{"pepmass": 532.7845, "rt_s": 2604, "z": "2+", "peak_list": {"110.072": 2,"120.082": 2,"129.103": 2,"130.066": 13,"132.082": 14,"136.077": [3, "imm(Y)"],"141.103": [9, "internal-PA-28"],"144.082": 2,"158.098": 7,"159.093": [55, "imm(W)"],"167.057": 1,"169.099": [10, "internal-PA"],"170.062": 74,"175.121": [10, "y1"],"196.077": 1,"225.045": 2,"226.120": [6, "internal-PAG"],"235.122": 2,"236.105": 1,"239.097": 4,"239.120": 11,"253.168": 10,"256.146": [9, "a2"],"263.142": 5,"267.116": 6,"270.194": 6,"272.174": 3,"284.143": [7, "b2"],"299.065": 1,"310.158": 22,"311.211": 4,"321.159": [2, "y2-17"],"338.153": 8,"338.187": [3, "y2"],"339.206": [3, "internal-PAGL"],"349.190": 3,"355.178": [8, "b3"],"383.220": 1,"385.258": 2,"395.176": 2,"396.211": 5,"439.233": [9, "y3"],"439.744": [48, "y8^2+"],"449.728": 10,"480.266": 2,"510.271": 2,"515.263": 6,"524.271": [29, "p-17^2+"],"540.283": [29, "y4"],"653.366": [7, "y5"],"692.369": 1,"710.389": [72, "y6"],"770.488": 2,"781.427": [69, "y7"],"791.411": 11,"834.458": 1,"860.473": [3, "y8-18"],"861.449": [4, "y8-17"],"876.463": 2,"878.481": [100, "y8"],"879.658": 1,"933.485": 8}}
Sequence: WPAGLTTYR
Estimated confidence: confident, 99%
Elemental formula: C50H73N13O13; Calculated monoisotopic mass: 1063.5451 Da; Error: +8.8 ppm; Explained intensity: 65%; Backbone bonds with an ion: 8 of 8; Protein's organism: Homo sapiens; Precursor neutral mass: 1063.554 Da; Residues whose order the peaks leave open: none

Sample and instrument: The sample comes from Homo sapiens. MS/MS fragmentation: HCD.